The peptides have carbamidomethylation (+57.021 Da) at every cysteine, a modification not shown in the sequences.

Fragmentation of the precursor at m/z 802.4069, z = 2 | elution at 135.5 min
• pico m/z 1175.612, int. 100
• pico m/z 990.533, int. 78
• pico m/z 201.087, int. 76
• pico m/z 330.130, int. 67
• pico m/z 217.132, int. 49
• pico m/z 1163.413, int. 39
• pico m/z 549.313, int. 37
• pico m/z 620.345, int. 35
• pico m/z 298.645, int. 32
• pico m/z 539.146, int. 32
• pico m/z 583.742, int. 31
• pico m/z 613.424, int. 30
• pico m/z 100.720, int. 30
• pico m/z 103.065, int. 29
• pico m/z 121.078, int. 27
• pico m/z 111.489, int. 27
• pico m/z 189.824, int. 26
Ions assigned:
549.313,y4
620.345,y5
990.533,y9
1175.612,y11
201.087,b2
330.130,b3
Candidate: AEEVGQGEAIAFNLR, 0.90
PTMs: none
Elemental formula: C69H110N20O24
Monoisotopic mass: 1602.8002 Da
Protein's organism: Physcomitrium patens

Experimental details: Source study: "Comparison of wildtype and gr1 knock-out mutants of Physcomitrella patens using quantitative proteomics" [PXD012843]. Taxonomy: Physcomitrium patens. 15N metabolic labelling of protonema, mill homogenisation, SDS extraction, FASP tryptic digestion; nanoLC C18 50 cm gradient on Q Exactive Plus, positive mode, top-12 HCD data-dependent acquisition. Sample conditions: material: protonema; treatment: high light; time: 1 h; mixed genotypes: wild type background (plastid roGFP2 sensor line) and gr1 knockout. The digesting enzyme was trypsin. Tandem mass spectra were obtained by HCD.